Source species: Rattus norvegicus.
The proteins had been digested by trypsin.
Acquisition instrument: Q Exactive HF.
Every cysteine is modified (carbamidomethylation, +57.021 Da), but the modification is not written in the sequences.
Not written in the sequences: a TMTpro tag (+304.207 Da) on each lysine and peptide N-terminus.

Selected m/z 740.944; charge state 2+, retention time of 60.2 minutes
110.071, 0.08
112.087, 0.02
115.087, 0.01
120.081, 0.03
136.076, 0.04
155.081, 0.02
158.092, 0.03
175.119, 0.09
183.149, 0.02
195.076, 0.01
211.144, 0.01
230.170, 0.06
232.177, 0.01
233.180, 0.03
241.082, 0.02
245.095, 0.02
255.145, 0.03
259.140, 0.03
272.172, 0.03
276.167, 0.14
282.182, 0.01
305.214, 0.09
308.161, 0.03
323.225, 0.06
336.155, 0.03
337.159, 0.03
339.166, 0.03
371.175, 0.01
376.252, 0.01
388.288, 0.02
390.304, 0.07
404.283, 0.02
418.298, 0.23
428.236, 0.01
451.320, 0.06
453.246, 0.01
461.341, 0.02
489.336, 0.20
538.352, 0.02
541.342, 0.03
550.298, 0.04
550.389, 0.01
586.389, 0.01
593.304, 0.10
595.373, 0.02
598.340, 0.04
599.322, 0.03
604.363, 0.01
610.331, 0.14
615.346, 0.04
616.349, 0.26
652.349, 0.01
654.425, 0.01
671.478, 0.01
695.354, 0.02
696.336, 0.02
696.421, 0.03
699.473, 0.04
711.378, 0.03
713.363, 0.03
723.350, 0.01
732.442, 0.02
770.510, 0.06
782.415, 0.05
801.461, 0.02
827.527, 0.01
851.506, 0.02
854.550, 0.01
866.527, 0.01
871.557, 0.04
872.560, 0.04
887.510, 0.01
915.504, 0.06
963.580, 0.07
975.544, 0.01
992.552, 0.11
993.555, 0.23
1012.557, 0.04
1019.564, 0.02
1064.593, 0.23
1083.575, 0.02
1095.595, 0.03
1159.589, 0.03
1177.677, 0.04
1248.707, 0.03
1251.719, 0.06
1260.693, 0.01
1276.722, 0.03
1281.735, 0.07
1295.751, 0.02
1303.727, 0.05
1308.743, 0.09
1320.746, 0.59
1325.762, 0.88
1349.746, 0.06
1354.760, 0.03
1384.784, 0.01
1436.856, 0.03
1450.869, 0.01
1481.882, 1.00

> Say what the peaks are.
[(175.119, "y1"), (272.172, "y2"), (610.331, "y6"), (711.378, "y7"), (782.415, "y8"), (992.552, "y10"), (418.298, "b1"), (489.336, "b2"), (586.389, "b3"), (699.473, "b4"), (770.510, "b5"), (871.557, "b6"), (158.092, "y1-NH3"), (255.145, "y2-NH3"), (593.304, "y6-NH3"), (390.304, "a1"), (461.341, "a2"), (671.478, "a4"), (112.087, "imm R-NH3"), (305.214, "intact tag"), (872.560, "b6 isotope")]

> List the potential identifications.
LAPLATPPGSPR
Conf.: 99%
Other candidates: none

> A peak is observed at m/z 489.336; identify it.
The peak at m/z 489.336 belongs to b2, i.e. the first 2 residues (LA), charge 1+.

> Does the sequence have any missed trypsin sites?
There are none.

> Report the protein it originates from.
Potassium voltage-gated channel subfamily C member 3 (Kcnc3, A0A8J8XF86), residues 746 to 757.